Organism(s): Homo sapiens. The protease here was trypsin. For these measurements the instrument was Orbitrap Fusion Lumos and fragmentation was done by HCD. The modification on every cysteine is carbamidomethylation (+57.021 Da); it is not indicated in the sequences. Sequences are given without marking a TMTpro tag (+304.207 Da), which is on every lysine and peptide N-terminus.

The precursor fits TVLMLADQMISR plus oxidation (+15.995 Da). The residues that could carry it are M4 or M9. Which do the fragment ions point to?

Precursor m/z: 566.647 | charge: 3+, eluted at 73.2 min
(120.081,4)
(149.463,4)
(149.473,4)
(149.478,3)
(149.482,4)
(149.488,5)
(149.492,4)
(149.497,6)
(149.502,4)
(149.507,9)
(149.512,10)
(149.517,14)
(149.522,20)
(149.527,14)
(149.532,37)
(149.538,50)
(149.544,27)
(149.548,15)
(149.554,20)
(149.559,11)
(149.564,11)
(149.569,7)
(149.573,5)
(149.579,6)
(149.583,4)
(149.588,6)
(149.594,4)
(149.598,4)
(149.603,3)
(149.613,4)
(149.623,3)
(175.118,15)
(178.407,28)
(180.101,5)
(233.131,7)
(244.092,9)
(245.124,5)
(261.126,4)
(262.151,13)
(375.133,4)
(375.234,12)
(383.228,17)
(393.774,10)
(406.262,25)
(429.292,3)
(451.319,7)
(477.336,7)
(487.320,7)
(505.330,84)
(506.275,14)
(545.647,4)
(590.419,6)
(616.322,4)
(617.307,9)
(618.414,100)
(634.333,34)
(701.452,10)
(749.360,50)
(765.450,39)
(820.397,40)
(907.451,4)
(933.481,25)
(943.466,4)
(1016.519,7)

The residue carrying it is M4: TVLM(+15.99)LADQMISR. Modification at M4 explains y6 at 749.360, b4 at 765.450 and y7 at 820.397; modification at M9 does not.

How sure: 99%
Fragment annotation:
- y1, 175.118
- LM(+15.99)-CO internal, 233.131
- DQ internal, 244.092
- y2-NH3, 245.124
- LM(+15.99) internal, 261.126
- y2, 262.151
- DQM internal, 375.133
- y3, 375.234
- b1, 406.262
- a2, 477.336
- b2-H2O, 487.320
- b2, 505.330
- y4, 506.275
- a3, 590.419
- y5-H2O, 616.322
- y5-NH3, 617.307
- b3, 618.414
- y5, 634.333
- b4-CH4SO, 701.452
- y6, 749.360
- b4, 765.450
- y7, 820.397
- y8, 933.481
- y9-CH4SO, 1016.519